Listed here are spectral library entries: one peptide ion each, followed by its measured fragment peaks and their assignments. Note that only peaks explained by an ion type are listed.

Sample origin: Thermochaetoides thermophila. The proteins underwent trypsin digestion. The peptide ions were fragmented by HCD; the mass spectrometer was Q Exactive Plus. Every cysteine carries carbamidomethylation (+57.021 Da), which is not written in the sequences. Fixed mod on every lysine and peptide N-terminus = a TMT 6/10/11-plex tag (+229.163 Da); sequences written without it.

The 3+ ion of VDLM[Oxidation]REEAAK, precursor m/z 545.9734
230.170 [0.085] "whole tag"
301.242 [0.019] "a1"
329.237 [0.012] "b1"
376.275 [0.068] "y1"
416.269 [0.018] "a2"
444.264 [0.060] "b2"
447.311 [0.047] "y2"
518.348 [0.055] "y3"
524.642 [1.000] "parent-CH4SO+++"
529.353 [0.019] "a3"
539.973 [0.025] "parent-H2O+++"
557.349 [0.027] "b3"
564.831 [0.082] "y8-CH4SO++"
596.829 [0.023] "y8++"
647.392 [0.025] "y4"
704.385 [0.015] "b4"
776.436 [0.030] "y5"
Certainty: secure

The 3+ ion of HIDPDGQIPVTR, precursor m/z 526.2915
110.071 [0.024] "immonium H"
169.133 [0.032] "int. PV-CO"
175.118 [0.068] "y1"
185.091 [0.023] "int. DP-CO"
186.087 [0.031] "int. GQ"
197.128 [0.031] "int. PV"
213.086 [0.096] "int. DP"
230.169 [0.079] "whole tag"
236.647 [0.133] "y4++"
259.139 [0.037] "y2-NH3"
270.107 [0.040] "int. PDG"
276.166 [0.042] "y2"
298.173 [0.255] "b3++"
328.112 [0.021] "int. DPD"
339.232 [0.026] "a1"
346.699 [0.017] "b4++"
367.228 [0.227] "b1"
375.233 [0.062] "y3"
398.165 [0.078] "int. PDGQ"
404.212 [0.109] "b5++"
432.724 [0.071] "b6++"
452.317 [0.017] "a2"
455.259 [0.064] "y4-NH3"
472.286 [1.000] "y4"
480.311 [0.118] "b2"
487.745 [0.030] "b7-H2O++"
491.769 [0.031] "y9++"
496.752 [0.088] "b7++"
585.370 [0.184] "y5"
595.338 [0.700] "b3"
713.427 [0.047] "y6"
753.423 [0.043] "y7-NH3"
770.450 [0.186] "y7"
807.416 [0.067] "b5"
864.439 [0.119] "b6"
868.451 [0.024] "y8-NH3"
885.477 [0.094] "y8"
964.503 [0.059] "a7"
974.489 [0.038] "b7-H2O"
982.529 [0.106] "y9"
992.496 [0.228] "b7"
1105.580 [0.018] "b8"
Certainty: secure

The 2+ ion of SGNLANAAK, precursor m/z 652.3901
230.169 [0.915] "whole tag"
289.206 [0.088] "a1"
317.201 [0.178] "b1"
374.222 [0.138] "b2"
376.274 [0.491] "y1"
447.311 [0.365] "y2"
460.270 [0.059] "a3"
488.265 [0.378] "b3"
518.348 [0.257] "y3"
573.354 [0.250] "a4"
601.349 [0.417] "b4"
615.364 [0.062] "y4-NH3"
632.391 [0.437] "y4"
643.384 [0.413] "parent-H2O++"
643.877 [1.000] "parent-NH3++"
672.386 [0.467] "b5"
703.428 [0.613] "y5"
758.432 [0.047] "a6"
786.429 [0.431] "b6"
816.510 [0.232] "y6"
829.468 [0.074] "a7"
857.468 [0.450] "b7"
900.505 [0.055] "a8"
928.501 [0.381] "b8"
930.556 [0.101] "y7"
987.579 [0.231] "y8"
Certainty: secure

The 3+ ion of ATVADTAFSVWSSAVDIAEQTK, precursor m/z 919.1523
120.080 [0.316] "immonium F"
159.091 [0.581] "immonium W"
230.169 [0.178] "whole tag"
246.108 [0.049] "int. SSA"
274.118 [0.069] "int. WS"
376.274 [0.552] "y1"
394.720 [0.184] "y5-NH3++"
477.322 [0.625] "y2"
501.320 [0.075] "b3"
572.358 [0.134] "b4"
587.372 [0.062] "y3-H2O"
605.381 [0.458] "y3"
687.385 [0.372] "b5"
716.415 [0.080] "y4-H2O"
734.424 [0.662] "y4"
770.422 [0.119] "b6-H2O"
787.445 [0.109] "y5-H2O"
788.435 [0.417] "b6"
805.460 [1.000] "y5"
841.459 [0.097] "b7-H2O"
859.469 [0.929] "b7"
1006.538 [0.465] "b8"
1033.569 [0.851] "y7"
1075.558 [0.872] "b9-H2O"
1093.569 [0.618] "b9"
1132.639 [0.619] "y8"
1174.624 [0.745] "b10-H2O"
1192.637 [0.617] "b10"
1203.671 [0.220] "y9"
1290.706 [0.248] "y10"
1377.739 [0.291] "y11"
1563.818 [0.168] "y12"
Certainty: secure